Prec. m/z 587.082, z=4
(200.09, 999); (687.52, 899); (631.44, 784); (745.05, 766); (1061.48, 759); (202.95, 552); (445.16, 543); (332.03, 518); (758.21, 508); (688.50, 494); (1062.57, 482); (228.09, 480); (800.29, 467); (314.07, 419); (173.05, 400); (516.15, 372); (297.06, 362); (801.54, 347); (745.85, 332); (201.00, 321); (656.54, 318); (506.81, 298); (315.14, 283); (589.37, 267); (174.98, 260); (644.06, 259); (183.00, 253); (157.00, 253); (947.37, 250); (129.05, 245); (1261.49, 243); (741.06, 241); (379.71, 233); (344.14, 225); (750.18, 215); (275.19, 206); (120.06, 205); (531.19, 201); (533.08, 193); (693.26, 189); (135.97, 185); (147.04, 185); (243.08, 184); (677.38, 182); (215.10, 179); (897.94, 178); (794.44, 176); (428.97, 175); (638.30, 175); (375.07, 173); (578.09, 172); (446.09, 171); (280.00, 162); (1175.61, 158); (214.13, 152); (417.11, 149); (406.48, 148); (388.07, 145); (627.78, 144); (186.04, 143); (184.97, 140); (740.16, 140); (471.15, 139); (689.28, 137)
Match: SDELAQNVNLSINFLVSLLKK
Chance of being right: 0.99
Bonds covered: 14 of 20 | From protein: Large ribosomal subunit protein uL1 (RpL10Ab, Q9VTP4) | Species: Drosophila melanogaster | Observed mass: 2344.299 Da | Residues the ladder does not order: S1-D2, N9-L10, S11-I12, N13-F14, V16-L18
Marked peaks: 120.06 imm(F), 129.05 y1-H2O, 147.04 y1, 174.98 a2, 184.97 b2-H2O, 202.95 b2, 275.19 y2, 332.03 b3, 344.14 y6²⁺, 379.71 b7²⁺, 388.07 y3, 417.11 a4, 445.16 b4, 446.09 b4 iso1, 516.15 b5, 631.44 y11²⁺, 644.06 b6, 687.52 y6, 688.50 y6 iso1, 740.16 b7-H2O, 745.05 y13²⁺, 758.21 b7, 794.44 y14²⁺, 800.29 y7, 1061.48 y9, 1062.57 y9 iso1

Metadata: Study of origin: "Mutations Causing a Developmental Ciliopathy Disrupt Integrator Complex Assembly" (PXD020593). Species listed for the study: Drosophila melanogaster and Homo sapiens. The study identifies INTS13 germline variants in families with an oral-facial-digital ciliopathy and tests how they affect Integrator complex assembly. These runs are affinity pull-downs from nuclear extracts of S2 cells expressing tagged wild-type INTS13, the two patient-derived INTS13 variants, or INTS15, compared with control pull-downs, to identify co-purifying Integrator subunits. The digestion used trypsin. The instrument used was Orbitrap Fusion. Fragment m/z values are accurate only to about 0.5.